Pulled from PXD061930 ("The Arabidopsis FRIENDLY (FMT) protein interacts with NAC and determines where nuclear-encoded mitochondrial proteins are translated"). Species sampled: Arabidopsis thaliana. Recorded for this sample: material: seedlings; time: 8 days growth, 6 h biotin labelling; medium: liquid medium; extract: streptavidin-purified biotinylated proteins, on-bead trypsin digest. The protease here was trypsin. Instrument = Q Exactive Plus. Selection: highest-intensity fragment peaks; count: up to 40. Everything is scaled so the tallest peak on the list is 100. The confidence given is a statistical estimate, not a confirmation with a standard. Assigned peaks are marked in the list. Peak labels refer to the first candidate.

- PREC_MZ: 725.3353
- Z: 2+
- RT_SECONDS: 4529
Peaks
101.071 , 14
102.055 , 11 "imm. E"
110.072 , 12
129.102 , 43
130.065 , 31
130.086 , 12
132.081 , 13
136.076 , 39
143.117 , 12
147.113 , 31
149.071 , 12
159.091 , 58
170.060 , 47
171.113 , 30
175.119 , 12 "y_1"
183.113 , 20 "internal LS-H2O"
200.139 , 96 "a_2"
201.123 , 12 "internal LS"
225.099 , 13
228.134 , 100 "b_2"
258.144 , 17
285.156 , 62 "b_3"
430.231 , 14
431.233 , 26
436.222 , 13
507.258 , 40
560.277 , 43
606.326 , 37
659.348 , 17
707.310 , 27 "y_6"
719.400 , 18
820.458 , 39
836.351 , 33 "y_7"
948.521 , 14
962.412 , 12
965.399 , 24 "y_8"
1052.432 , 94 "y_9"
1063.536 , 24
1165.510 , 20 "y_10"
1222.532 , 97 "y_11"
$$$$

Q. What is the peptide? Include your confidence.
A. NLGLSEENMEASR
Conf.: 99%
Lower-ranked matches: nothing close
Likely co-fragmented peptide: LGSEDQTIVAGTMK (2+, m/z 725.37): y_1 = 147.113; b_2 = 171.113; b_3 = 258.144; y_4 = 436.222; y_5 = 507.258; y_6 = 606.326; y_8 = 820.458; y_9 = 948.521